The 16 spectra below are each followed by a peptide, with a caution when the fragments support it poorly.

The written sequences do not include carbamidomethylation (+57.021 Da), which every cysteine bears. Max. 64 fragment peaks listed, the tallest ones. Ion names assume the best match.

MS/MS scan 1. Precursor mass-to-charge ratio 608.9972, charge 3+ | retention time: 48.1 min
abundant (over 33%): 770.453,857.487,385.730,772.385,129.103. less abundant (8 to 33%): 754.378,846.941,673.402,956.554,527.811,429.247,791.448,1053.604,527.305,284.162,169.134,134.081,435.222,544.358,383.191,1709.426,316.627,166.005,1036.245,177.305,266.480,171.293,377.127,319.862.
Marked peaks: 956.554 [y8] | 1053.604 [y9] | 527.305 [y9^2] | 772.385 [b8] | 435.222 [b9^2] | 754.378 [b8-H2O] | 527.811 [y9^2+i]
Best hit: DVKSASPSPSPLRLQKD (confidence 60%)

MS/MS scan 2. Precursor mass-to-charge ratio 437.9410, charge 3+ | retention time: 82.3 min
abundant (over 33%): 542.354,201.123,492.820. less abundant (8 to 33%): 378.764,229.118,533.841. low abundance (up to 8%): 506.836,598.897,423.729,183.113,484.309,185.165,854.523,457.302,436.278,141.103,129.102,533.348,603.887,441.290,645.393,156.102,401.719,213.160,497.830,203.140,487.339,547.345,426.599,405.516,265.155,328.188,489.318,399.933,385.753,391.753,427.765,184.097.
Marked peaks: 203.140 [y2] | 487.339 [y4] | 378.764 [y6^2] | 436.278 [y7^2] | 492.820 [y8^2] | 542.354 [y9^2] | 598.897 [y10^2] | 229.118 [b2] | 328.188 [b3] | 854.523 [y7-NH3] | 427.765 [y7-NH3^2] | 484.309 [y8-NH3^2] | 533.348 [y9-H2O^2] | 533.841 [y9-NH3^2] | 201.123 [a2] | 185.165 [internal-LV-CO] | 213.160 [internal-LV]
Best hit: DLVLDRIRKLA (confidence 98%)
Molecular formula: C58H106N18O16 | Mass error: -1.7 ppm | Taxon: Trichoplusia ni

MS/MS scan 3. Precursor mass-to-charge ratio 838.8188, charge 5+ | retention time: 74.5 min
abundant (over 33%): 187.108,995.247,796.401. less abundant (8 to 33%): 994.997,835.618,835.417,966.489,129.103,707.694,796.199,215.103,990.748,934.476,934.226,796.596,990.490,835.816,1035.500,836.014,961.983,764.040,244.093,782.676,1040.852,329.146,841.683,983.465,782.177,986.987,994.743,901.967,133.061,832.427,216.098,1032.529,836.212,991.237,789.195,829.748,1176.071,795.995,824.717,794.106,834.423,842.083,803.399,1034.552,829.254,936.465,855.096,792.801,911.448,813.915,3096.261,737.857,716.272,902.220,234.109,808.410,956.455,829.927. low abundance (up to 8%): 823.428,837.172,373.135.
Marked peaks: 133.061 [y1] | 234.109 [y2] | 1032.529 [y9] | 707.694 [y19^3] | 1176.071 [y21^2] | 855.096 [y23^3] | 1040.852 [y28^3] | 795.995 [y35^5] | 215.103 [b2] | 329.146 [b3] | 716.272 [b6] | 1035.500 [b18^2] | 216.098 [y2-H2O] | 187.108 [a2] | 835.417 [precursor-NH3^5] | 373.135 [internal-NEE] | 796.199 [y35^5+i] | 796.401 [y35^5+2i] | 796.596 [y35^5+3i] | 835.618 [precursor-NH3^5+i] | 835.816 [precursor-NH3^5+2i] | 836.014 [precursor-NH3^5+3i]
Best hit: DVNEEELLKGNEKEVLDDSQSKTSEEIVEENKKAVTN (confidence 90%)
Molecular formula: C174H289N47O72 | Mass error: +4.3 ppm | Taxon: Trichoplusia ni

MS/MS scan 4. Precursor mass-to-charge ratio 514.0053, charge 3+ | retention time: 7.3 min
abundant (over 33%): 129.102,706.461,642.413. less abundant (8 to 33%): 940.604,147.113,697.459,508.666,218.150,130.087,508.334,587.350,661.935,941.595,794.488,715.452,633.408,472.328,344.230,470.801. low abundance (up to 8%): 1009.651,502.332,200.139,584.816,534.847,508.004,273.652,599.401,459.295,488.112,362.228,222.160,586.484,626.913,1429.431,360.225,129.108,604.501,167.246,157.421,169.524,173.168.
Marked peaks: nothing assigned
Best hit: no peptide assigned

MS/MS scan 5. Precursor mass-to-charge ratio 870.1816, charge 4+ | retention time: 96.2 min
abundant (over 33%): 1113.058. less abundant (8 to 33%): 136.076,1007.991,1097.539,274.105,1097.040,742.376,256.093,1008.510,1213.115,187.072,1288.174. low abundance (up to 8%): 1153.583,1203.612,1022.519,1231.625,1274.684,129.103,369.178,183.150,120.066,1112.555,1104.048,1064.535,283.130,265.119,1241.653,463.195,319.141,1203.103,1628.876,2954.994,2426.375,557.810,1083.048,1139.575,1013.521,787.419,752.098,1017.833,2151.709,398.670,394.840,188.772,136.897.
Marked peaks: 120.066 [y1] | 283.130 [y2] | 1097.040 [b22^2] | 1153.583 [b23^2] | 1203.103 [b24^2] | 1231.625 [b25^2] | 1288.174 [b26^2] | 265.119 [y2-H2O] | 136.076 [imm Y] | 1097.539 [b22^2+i] | 1203.612 [b24^2+i]
Best hit: DTSAFLAGSGRTFGRPISGQGEIVGINSQYGAYT (confidence 60%)

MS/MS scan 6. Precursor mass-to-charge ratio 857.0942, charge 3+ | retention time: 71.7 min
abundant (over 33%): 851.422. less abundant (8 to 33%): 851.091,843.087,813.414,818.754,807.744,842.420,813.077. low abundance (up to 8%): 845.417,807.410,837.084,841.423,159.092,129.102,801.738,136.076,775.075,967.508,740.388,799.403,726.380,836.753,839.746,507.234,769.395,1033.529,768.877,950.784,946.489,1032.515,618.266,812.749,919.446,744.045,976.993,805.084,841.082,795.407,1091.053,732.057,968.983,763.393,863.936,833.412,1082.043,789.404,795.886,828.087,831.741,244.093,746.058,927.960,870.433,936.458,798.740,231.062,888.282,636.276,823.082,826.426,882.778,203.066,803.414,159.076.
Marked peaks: 507.234 [y4] | 636.276 [y5] | 1033.529 [y8] | 818.754 [y20^3] | 768.877 [b13^2] | 967.508 [b16^2] | 618.266 [y5-H2O] | 976.993 [y16-NH3^2] | 159.076 [a2] | 851.091 [precursor-H2O^3] | 851.422 [precursor-NH3^3] | 136.076 [imm Y] | 159.092 [imm W]
Best hit: DAWNLVSRTYSSRIQRERSNM (confidence 60%)

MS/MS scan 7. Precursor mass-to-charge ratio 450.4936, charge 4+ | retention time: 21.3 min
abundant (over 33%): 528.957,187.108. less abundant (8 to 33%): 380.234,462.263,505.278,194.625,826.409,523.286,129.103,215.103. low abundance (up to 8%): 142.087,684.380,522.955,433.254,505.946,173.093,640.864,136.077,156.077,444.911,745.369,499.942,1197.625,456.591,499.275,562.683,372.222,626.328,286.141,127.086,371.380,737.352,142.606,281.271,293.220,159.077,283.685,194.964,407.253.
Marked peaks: 194.625 [y3^2] | 380.234 [y6^2] | 433.254 [y11^3] | 462.263 [y12^3] | 505.278 [y13^3] | 528.957 [y14^3] | 215.103 [b2] | 286.141 [b3] | 640.864 [y11-NH3^2] | 684.380 [y12-NH3^2] | 187.108 [a2] | 372.222 [internal-DKK]
Best hit: DVAESPLRGDKKDRRG (confidence 90%)
Molecular formula: C73H127N27O26 | Mass error: +0.4 ppm

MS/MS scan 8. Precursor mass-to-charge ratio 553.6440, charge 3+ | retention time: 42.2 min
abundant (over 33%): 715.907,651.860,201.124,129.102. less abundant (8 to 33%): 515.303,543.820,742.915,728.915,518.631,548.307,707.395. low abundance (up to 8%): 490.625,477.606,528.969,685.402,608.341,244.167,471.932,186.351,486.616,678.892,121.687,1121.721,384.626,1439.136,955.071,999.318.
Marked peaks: 543.820 [y10^2] | 608.341 [y11^2] | 651.860 [y12^2] | 715.907 [y13^2] | 477.606 [y13^3] | 515.303 [y14^3] | 742.915 [b13^2] | 707.395 [y13-NH3^2] | 201.124 [a2]
Best hit: DIKSEERKVRGSVVG (confidence 90%)
Molecular formula: C69H123N23O24 | Mass error: -0.6 ppm | Taxon: Trichoplusia ni

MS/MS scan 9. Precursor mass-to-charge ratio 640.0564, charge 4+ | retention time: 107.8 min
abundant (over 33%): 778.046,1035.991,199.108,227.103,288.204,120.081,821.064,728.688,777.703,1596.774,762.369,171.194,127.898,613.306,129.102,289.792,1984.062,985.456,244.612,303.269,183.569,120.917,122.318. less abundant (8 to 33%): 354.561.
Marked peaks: nothing assigned
Best hit: unknown

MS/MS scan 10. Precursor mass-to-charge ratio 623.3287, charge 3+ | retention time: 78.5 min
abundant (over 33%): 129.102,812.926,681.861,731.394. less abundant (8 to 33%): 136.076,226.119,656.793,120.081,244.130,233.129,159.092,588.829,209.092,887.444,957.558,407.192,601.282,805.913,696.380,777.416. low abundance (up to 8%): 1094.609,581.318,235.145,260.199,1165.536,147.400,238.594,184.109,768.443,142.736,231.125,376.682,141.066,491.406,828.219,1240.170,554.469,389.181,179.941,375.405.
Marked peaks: 588.829 [y10^2] | 681.861 [y12^2] | 731.394 [y13^2] | 812.926 [y14^2] | 244.130 [b2] | 407.192 [b3] | 226.119 [b2-H2O] | 389.181 [b3-H2O] | 120.081 [imm F] | 136.076 [imm Y]
Best hit: DKYVGESEANIRRLFA (confidence 90%)
Molecular formula: C82H130N24O26 | Mass error: +2.9 ppm | Taxon: Trichoplusia ni

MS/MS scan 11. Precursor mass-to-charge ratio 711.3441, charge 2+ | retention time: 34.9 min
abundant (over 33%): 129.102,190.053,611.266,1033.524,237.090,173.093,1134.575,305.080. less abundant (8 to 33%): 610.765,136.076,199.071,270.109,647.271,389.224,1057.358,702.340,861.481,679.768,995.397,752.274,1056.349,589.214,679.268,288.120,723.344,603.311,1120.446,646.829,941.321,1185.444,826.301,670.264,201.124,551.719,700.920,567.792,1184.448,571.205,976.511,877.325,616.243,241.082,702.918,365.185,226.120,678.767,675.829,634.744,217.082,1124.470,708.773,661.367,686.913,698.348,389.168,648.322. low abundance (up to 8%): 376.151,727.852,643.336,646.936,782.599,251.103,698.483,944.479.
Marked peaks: 661.367 [y6] | 861.481 [y8] | 976.511 [y9] | 1033.524 [y10] | 1134.575 [y11] | 567.792 [y11^2] | 603.311 [y12^2] | 646.829 [y13^2] | 217.082 [b2] | 288.120 [b3] | 389.168 [b4] | 199.071 [b2-H2O] | 270.109 [b3-H2O] | 702.340 [precursor-H2O^2]
Best hit: [Acetyl]-SSATGDSIRKSAEA (confidence 98%)
Molecular formula: C56H96N18O25 | Mass error: -4.0 ppm | Taxon: Trichoplusia ni

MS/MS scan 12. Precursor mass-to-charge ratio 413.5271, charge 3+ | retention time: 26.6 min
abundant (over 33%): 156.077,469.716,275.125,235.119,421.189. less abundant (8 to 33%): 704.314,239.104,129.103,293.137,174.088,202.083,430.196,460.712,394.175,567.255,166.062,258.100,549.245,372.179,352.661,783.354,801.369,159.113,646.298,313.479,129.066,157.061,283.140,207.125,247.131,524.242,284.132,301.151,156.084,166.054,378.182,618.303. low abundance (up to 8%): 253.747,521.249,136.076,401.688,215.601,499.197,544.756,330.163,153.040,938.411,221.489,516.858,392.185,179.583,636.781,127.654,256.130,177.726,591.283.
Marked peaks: 247.131 [y2] | 421.189 [y4] | 549.245 [y5] | 938.411 [y7] | 469.716 [y7^2] | 313.479 [y7^3] | 301.151 [b3] | 460.712 [y7-H2O^2] | 283.140 [b3-H2O] | 801.369 [b6-NH3] | 544.756 [b9-NH3^2] | 159.113 [a2]
Best hit: VSNK[GG]M[Oxidation]QSSLD (confidence 40%)

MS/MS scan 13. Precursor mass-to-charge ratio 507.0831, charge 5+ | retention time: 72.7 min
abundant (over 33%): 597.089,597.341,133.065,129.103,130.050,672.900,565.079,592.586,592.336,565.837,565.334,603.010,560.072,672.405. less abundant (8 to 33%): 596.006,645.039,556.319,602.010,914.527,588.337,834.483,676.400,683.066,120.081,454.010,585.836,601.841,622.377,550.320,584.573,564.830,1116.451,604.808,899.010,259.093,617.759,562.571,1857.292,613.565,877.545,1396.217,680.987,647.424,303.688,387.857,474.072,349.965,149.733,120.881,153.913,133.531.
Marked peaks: 565.334 [y9^2] | 672.405 [y11^2] | 556.319 [y14^3] | 602.010 [y15^3] | 130.050 [b1] | 259.093 [b2] | 622.377 [y5-H2O] | 120.081 [imm F] | 565.837 [y9^2+i]
Best hit: [Acetyl]-SEEVIKHSVHTLVFRSLKRSH (confidence 65%)

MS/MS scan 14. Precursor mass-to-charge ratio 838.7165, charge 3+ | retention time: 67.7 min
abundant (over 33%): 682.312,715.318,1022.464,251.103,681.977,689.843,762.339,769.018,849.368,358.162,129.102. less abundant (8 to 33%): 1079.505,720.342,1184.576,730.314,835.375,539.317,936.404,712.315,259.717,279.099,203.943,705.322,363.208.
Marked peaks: 715.318 [y6] | 358.162 [y6^2] | 1184.576 [y11] | 689.843 [y13^2] | 279.099 [b2] | 251.103 [a2]
Best hit: DYQPPGYNNSPPPATSLPNANYH (confidence 60%)

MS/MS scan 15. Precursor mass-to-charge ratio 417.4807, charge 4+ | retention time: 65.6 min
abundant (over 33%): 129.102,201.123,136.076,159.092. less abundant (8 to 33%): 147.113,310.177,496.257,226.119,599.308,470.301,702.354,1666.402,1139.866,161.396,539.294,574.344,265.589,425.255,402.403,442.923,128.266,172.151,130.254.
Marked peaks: 147.113 [y1] | 310.177 [y2] | 496.257 [y3] | 599.308 [y10^2] | 470.301 [b4] | 129.102 [y1-H2O] | 201.123 [a2] | 226.119 [internal-PQ] | 425.255 [internal-PQKA] | 539.294 [internal-PQKAGG] | 136.076 [imm Y] | 159.092 [imm W]
Best hit: DIKLPQKAGGYWYK (confidence 90%)
Molecular formula: C80H119N19O20 | Mass error: +3.5 ppm | Taxon: Trichoplusia ni

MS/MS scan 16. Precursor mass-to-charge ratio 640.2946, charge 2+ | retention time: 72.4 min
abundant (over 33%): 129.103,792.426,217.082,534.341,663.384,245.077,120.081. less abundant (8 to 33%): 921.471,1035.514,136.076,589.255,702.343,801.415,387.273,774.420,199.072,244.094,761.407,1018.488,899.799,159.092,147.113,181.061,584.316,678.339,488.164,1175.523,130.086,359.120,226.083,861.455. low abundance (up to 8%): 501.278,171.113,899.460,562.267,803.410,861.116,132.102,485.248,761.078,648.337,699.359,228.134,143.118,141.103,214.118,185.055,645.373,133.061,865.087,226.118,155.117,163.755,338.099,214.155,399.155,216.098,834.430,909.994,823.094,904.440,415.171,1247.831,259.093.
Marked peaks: 132.102 [y1] | 387.273 [y3] | 534.341 [y4] | 663.384 [y5] | 792.426 [y6] | 921.471 [y7] | 1035.514 [y8] | 245.077 [b2] | 359.120 [b3] | 488.164 [b4] | 645.373 [y5-H2O] | 774.420 [y6-H2O] | 904.440 [y7-NH3] | 1018.488 [y8-NH3] | 217.082 [a2] | 216.098 [internal-EN-CO] | 226.083 [internal-EN-H2O] | 244.094 [internal-EN] | 259.093 [internal-EE] | 562.267 [internal-EEFR] | 120.081 [imm F]
Best hit: DENEEEFRVL (confidence 99%)
Molecular formula: C54H82N14O22 | Mass error: +1.4 ppm | Taxon: Trichoplusia ni

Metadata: Sample organism: Trichoplusia ni. Sample conditions: strain: High Five cells; material: purified recombinant human UBR4/KCMF1/CALM1 complex with copurified insect proteins; extract: HisTrap affinity and size-exclusion purification. Proteolysis: Asp-N. Recorded with HCD fragmentation (instrument: Orbitrap Exploris 480).